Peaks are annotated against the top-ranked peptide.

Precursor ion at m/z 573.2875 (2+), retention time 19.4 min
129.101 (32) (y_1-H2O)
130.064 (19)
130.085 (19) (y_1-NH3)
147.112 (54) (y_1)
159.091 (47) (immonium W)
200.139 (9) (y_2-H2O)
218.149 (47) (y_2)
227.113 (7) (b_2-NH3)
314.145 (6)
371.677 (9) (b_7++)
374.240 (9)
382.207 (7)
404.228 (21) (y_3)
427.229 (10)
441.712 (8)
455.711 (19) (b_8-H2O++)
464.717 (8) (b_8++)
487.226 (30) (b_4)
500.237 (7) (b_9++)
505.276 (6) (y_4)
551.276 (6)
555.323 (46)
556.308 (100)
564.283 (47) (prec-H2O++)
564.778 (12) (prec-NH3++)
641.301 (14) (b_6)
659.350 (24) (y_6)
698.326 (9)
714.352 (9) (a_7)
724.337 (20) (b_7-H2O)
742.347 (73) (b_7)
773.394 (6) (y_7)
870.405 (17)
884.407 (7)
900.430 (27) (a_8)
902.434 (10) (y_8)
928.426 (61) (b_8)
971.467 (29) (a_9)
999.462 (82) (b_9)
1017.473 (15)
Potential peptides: {"SRENPGTWAK": 0.99}
Modifications: none
Formula: C49H76N16O16
Error: -1.8 ppm
Explained intensity: 74%
Backbone bonds with an ion: 7 of 9
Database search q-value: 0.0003
Species: Rhodotorula toruloides
Precursor neutral mass: 1144.560 Da
Stretches of unproven order: S1-R2, P5-G6

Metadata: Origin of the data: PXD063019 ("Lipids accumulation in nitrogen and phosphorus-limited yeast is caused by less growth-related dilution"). The study covers Yarrowia lipolytica and Rhodotorula toruloides. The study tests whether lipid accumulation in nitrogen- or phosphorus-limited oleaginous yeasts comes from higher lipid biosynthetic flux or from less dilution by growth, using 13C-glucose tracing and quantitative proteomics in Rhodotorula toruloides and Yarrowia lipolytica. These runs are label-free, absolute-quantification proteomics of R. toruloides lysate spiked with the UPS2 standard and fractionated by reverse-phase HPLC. Sample details: strain: IFO0880; material: cells; method: label-free data-dependent acquisition, Orbitrap Fusion Lumos. The peptides result from digestion with trypsin. Method used for fragmentation: HCD.